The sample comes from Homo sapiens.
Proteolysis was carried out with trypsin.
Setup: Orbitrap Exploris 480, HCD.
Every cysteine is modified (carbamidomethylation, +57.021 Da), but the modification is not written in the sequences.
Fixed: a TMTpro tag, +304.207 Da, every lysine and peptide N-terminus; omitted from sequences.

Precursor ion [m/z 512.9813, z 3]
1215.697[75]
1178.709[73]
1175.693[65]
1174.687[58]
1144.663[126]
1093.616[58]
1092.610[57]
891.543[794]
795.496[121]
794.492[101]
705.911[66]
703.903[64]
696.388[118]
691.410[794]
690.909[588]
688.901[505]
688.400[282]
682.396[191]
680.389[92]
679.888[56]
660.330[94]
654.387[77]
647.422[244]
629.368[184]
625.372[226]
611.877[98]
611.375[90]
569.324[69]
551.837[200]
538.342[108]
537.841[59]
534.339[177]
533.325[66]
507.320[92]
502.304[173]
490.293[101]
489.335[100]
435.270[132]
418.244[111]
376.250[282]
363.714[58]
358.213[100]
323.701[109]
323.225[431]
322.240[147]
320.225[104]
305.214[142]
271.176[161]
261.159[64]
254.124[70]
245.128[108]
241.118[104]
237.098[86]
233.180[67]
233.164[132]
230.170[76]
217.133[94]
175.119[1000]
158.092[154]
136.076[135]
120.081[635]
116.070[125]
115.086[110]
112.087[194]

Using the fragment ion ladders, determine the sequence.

Neutral mass 1535.922 Da (precursor m/z 512.9813, 3+).

y ladder as read from the C-terminus, with water plus a proton (19.018) as the base:
y1 175.119: +156.101 = R
y3 435.270: +260.151 = a gap that may be F + L/I (this step gives no order)
y4 534.339: +99.069 = V
y5 647.422: +113.083 = L/I
y6 794.492: +147.070 = F
y7 891.543: +97.051 = P
From the final y ion to the full peptide (MH+): 645.39 = a gap of unknown composition

b fragments, read from the N-terminus, starting with one proton (1.007):
b1 376.250: +375.243 = A with the terminal +304.21
b2 490.293: +114.043 = N

Between the cleavages of b 490.293 and y 891.543, by the precursor mass: 156.10 = R

These singly charged ions give only part of the sequence: ANRPFLV<260.151>R. I and L are not distinguished.

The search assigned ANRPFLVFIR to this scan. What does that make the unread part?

FI accounts for the 260.151 gap (calc. 260.152).
Peptide mass: 1535.926 Da (calculated).

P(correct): 0.99
Fragment annotation:
175.12 y1
891.54 y7
120.08 immonium F
376.25 b1
647.42 y5
625.37 b8(2+)
551.84 b7(2+)
112.09 immonium R-17
629.37 b3-17
534.34 y4
502.30 b6(2+)
271.18 y2-17
158.09 y1-17
305.21 tag ion
233.16 FL-28 internal
435.27 y3
1144.66 y9-17
418.24 y3-17
323.70 b3(2+)
245.13 PF internal
794.49 y6
490.29 b2
358.21 PFL internal
217.13 PF-28 internal
261.16 FL internal
363.71 b4-17(2+)